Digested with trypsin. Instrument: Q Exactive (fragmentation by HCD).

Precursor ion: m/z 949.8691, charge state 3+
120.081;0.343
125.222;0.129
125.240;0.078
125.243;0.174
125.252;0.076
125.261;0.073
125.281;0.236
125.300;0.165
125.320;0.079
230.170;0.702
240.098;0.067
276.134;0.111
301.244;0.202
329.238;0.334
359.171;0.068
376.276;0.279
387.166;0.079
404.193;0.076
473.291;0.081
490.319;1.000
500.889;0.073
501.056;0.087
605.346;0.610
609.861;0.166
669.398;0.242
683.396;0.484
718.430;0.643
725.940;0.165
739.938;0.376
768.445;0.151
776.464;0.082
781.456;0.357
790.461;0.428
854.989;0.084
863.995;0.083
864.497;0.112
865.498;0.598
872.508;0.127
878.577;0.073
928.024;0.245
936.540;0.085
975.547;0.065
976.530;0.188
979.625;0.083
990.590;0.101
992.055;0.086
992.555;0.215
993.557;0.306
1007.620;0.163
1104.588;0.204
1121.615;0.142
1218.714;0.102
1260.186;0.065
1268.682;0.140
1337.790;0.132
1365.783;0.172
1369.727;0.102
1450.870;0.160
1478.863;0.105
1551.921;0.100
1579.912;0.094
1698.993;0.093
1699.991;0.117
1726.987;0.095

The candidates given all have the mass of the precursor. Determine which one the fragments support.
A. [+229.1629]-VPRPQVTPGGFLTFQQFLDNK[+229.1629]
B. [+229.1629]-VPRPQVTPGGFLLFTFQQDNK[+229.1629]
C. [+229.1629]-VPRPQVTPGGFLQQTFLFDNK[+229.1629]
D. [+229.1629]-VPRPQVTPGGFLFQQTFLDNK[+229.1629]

Selected: A, [+229.1629]-VPRPQVTPGGFLTFQQFLDNK[+229.1629].

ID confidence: very strong, 99%
Assigned peaks: F immonium 120.08, whole tag 230.17, internal FQ 276.13, a1 301.24, b1 329.24, internal PGGF 359.17, y1 376.28, internal FQQ 404.19, y2-NH3 473.29, y2 490.32, y3 605.35, b10 2+ 609.86, b11 2+ 683.40, y4 718.43, b12 2+ 739.94, b13-H2O 2+ 781.46, b13 2+ 790.46, b14-H2O 2+ 854.99, b14 2+ 864.00, b14 2+ isotope 864.50, y5 865.50, b15 2+ 928.02, y6-H2O 975.55, y6-NH3 976.53, a7 979.63, b7-NH3 990.59, b16 2+ 992.06, y6 993.56, b7 1007.62, y7-NH3 1104.59, y7 1121.62, b10 1218.71, y20 2+ 1260.19, y8 1268.68, a11 1337.79, b11 1365.78, y9 1369.73, a12 1450.87, b12 1478.86, a13 1551.92, b13 1579.91, a14 1698.99, a14 isotope 1699.99, b14 1726.99